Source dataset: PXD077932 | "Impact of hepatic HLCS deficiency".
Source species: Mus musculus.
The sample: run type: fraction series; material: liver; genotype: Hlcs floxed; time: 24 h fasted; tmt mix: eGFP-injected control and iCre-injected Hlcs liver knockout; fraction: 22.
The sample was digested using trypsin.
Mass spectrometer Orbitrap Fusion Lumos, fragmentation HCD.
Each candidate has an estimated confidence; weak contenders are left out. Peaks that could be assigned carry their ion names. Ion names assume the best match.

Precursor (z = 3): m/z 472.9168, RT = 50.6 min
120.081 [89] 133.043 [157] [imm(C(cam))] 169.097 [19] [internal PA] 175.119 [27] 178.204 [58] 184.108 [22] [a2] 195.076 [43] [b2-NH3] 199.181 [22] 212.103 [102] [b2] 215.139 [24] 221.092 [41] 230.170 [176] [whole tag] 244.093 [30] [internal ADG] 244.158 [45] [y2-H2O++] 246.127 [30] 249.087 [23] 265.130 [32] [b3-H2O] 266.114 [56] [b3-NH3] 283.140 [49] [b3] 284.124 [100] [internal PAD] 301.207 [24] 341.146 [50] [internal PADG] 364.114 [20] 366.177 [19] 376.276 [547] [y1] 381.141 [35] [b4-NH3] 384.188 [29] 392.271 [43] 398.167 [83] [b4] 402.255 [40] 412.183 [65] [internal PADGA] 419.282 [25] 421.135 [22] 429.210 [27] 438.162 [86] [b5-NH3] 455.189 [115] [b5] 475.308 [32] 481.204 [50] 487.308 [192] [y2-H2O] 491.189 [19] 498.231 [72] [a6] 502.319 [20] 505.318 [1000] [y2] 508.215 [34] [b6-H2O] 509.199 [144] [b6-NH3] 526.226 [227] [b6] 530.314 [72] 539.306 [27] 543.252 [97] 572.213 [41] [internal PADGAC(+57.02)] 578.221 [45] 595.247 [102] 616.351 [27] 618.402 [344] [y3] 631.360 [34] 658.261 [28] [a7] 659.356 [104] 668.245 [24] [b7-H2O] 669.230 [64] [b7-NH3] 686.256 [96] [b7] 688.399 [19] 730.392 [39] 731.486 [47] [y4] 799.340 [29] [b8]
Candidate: NPADGAC(+57.02)LLEK(+229.16) (firm)
Modifications: carbamidomethylation on C7 and a TMT 6/10/11-plex tag on K11
Precursor mass error: +0.3 ppm
Explained intensity: 77%
Cleavages seen: 9 of 10
Measured neutral mass: 1415.729 Da
Stretches of unproven order: N1-P2